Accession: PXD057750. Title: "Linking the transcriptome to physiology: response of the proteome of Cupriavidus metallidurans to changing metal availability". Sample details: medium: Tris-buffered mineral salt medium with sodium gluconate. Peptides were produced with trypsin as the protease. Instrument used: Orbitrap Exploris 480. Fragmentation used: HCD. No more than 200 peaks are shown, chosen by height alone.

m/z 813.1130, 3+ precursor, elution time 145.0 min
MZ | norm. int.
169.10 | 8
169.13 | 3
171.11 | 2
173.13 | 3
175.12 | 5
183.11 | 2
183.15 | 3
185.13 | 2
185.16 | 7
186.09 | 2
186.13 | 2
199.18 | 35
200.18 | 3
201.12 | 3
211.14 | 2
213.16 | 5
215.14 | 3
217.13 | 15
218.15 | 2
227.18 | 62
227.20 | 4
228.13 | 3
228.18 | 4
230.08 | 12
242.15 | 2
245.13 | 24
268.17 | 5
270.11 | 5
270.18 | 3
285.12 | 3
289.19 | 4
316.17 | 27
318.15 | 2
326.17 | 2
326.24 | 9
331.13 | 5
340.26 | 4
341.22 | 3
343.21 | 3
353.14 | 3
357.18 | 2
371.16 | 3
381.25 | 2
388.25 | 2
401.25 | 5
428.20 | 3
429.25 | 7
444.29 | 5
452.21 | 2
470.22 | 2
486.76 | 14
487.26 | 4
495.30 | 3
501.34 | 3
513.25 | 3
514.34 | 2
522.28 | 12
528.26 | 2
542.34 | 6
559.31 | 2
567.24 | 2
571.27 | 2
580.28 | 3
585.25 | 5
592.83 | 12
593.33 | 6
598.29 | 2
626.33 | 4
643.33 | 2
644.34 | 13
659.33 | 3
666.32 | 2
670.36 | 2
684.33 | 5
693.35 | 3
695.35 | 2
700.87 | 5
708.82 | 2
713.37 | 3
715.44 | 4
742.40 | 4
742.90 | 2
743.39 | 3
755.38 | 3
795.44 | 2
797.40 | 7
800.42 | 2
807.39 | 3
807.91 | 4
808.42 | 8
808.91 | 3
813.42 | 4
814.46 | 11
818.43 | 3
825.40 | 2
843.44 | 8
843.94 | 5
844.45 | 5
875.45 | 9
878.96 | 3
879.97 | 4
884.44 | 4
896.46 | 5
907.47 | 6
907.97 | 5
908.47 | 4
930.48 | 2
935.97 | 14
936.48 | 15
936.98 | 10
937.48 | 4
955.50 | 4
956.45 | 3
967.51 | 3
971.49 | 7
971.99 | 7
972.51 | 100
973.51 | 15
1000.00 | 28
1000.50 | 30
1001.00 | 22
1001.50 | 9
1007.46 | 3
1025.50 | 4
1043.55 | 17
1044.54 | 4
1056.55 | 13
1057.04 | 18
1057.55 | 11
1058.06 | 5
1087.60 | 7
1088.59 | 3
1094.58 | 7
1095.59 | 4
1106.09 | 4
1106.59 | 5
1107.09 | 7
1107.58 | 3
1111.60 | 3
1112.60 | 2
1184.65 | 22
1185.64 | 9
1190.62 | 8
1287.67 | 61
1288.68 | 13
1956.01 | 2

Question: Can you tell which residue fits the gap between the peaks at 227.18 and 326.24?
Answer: Observed 99.06, residue mass 99.07, matched to valine (V).

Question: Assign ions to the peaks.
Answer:
175.12 → y1 +R
343.21 → y3 +PA
659.33 → y5 +C(cam)R
1111.60 → y9
742.40 → y13^2+
807.91 → y14^2+ +M
843.44 → y15^2+ +A
878.96 → y16^2+ +A
907.47 → y17^2+ +G
935.97 → y18^2+ +G
971.49 → y19^2+ +A
1000.00 → y20^2+ +G
1056.55 → y21^2+ +L
1106.09 → y22^2+ +V
227.18 → b2 +IL
326.24 → b3 +V
884.44 → y7-NH3
1094.58 → y9-NH3
1087.60 → b22-H2O^2+
199.18 → a2
186.09 → int. GAG
242.15 → int. LGA
270.18 → int. VLG
316.17 → int. AML
200.18 → a2 isotope
228.18 → b2 isotope
742.90 → y13^2+ isotope
743.39 → y13^2+ 2nd isotope
843.94 → y15^2+ isotope
907.97 → y17^2+ isotope
908.47 → y17^2+ 2nd isotope
936.48 → y18^2+ isotope
936.98 → y18^2+ 2nd isotope
937.48 → y18^2+ 3rd isotope
971.99 → y19^2+ isotope
1000.50 → y20^2+ isotope
1001.00 → y20^2+ 2nd isotope
1001.50 → y20^2+ 3rd isotope
1095.59 → y9-NH3 isotope
1106.59 → y22^2+ isotope
1107.09 → y22^2+ 2nd isotope
1107.58 → y22^2+ 3rd isotope
1112.60 → y9 isotope

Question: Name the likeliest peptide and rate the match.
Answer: ILVLGAGGAAMGAMLPLIEC(cam)RPAR (99%)
Another precursor seems to contribute: LIIPFAPGGTTDIVGR [z=2] - b3 340.26, y4 444.29, y8 818.43, y9 875.45, y10 972.51, y11 1043.55, y12 1190.62, y13 1287.67